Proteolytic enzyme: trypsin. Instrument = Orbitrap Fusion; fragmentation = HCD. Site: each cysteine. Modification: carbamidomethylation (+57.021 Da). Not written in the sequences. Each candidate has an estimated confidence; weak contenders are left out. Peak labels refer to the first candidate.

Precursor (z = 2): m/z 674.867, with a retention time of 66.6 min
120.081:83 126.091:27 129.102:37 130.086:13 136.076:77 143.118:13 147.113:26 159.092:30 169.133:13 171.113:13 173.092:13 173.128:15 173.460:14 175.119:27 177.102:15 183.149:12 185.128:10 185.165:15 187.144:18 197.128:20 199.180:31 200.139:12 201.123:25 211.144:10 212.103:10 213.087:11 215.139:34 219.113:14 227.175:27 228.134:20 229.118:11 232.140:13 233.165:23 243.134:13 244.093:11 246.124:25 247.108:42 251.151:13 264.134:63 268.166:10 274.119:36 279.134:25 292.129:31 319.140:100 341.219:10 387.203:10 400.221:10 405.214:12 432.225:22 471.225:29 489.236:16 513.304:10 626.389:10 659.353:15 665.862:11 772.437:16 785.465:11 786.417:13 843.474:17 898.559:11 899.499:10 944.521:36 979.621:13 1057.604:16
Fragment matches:
136.076	imm(Y)
264.134	a2
274.119	b2-H2O
292.129	b2
319.140	y2
341.219	LNI internal
387.203	b3-H2O
400.221	TALN internal
405.214	b3
432.225	y3
489.236	b4-NH3
659.353	y5
665.862	precursor-H2O(2+)
772.437	y6
786.417	b7-H2O
843.474	y7
899.499	b8-H2O
944.521	y8
1057.604	y9
Best match: QYITALNIIHY, 99%
Chemical formula: C64H97N15O17; Share of listed intensity explained: 37%; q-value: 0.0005; Precursor neutral mass: 1347.719 Da